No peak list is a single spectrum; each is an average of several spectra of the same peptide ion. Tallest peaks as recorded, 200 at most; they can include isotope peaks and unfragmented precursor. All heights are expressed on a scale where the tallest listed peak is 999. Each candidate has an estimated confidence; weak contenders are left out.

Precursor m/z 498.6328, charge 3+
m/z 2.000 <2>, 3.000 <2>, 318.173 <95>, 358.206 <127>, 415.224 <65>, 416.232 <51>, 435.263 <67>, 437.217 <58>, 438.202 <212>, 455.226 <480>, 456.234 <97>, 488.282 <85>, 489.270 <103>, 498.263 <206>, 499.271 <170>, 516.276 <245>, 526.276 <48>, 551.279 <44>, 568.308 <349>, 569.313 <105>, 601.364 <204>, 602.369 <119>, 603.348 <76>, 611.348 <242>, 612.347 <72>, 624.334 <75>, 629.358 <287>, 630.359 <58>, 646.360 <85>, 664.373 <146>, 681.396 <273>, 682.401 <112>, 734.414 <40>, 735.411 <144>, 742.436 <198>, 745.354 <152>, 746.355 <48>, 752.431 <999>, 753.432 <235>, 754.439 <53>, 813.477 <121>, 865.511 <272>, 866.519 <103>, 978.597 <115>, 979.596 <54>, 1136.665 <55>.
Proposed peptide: PLFGTLIALLHNGK 0.99
Modifications: none | Residues the ladder does not order: P1-F3, N12-K14
Ion assignments: y3 at 318.173, y4 at 455.226, y5 at 568.308, y6 at 681.396, y7 at 752.431, y8 at 865.511, y9 at 978.597, y11 at 1136.665, b3 at 358.206, b4 at 415.224, b5 at 516.276, b6 at 629.358, b7 at 742.436, b8 at 813.477, y4-H2O at 437.217, y4-NH3 at 438.202, y5-NH3 at 551.279, y6-NH3 at 664.373, y7-NH3 at 735.411, b6-H2O at 611.348, a5 at 488.282, a6 at 601.364, internal ALLH at 435.263, y4 isotope at 456.234, y5 isotope at 569.313, a6 isotope at 602.369, b6-H2O isotope at 612.347, b6 isotope at 630.359, y6 isotope at 682.401, y7 isotope at 753.432, y7 2nd isotope at 754.439, y8 isotope at 866.519, y9 isotope at 979.596

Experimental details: The sample was prepared from Zea mays. Ion dissociation was performed by CID.